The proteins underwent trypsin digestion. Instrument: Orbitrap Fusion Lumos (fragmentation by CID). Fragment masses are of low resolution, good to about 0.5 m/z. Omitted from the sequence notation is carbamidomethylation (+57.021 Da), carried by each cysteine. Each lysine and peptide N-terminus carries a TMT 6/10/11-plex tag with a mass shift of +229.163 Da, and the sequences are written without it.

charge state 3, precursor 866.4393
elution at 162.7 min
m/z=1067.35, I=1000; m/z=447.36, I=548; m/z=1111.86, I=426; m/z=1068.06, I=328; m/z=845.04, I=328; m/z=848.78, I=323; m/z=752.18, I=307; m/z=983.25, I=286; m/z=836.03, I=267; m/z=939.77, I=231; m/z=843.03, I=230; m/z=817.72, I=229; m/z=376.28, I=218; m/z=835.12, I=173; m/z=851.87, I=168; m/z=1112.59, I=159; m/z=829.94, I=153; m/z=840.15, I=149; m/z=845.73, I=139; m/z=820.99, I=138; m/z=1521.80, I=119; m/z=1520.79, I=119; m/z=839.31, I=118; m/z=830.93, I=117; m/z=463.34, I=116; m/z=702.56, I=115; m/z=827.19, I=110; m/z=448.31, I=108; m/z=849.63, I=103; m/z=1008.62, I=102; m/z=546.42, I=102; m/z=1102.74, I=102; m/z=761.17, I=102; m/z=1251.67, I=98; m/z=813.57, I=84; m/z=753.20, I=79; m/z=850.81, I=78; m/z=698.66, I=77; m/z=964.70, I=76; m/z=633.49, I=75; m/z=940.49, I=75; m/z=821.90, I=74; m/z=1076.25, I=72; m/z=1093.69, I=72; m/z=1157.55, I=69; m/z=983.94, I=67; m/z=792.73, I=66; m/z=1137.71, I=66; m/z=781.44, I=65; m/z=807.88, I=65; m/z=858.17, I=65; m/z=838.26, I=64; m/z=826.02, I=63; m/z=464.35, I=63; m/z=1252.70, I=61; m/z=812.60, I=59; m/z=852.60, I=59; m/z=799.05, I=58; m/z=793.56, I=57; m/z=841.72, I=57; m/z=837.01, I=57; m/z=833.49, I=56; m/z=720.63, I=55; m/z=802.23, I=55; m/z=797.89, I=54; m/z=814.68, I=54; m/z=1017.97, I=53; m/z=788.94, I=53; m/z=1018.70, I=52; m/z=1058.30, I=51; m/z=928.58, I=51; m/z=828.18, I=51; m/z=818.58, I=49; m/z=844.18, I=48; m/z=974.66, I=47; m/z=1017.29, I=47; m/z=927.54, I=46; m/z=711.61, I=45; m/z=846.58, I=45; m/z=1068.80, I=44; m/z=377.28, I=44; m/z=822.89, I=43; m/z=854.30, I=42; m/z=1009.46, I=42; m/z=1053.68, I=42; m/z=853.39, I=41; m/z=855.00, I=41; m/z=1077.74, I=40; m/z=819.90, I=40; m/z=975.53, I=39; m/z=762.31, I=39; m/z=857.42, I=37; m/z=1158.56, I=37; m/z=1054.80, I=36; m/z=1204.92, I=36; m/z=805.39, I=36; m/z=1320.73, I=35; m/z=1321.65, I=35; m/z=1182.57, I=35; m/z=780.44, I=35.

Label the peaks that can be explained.
376.28 = y1; 447.36 = y2; 546.42 = y3; 633.49 = y4; 720.63 = y5; 1077.74 = y8; 836.03 = y13^2; 780.44 = b5; 927.54 = b6; 1157.55 = b8; 1320.73 = b9; 1520.79 = b11; 761.17 = b11^2; 817.72 = b12^2; 939.77 = b14^2; 983.25 = b15^2; 1111.86 = b18^2; 827.19 = y13-18^2; 752.18 = b11-18^2; 1067.35 = b17-18^2; 463.34 = a2; 702.56 = b10-18^2 or y5-18; 1102.74 = b18-18^2 or y18-17^2; 448.31 = y2 M+1; 1158.56 = b8 M+1; 1321.65 = b9 M+1; 1521.80 = b11 M+1

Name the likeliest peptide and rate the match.
M[Oxidation]NTSTFTEYTVLDESSVAK
ID confidence: almost certain, 99%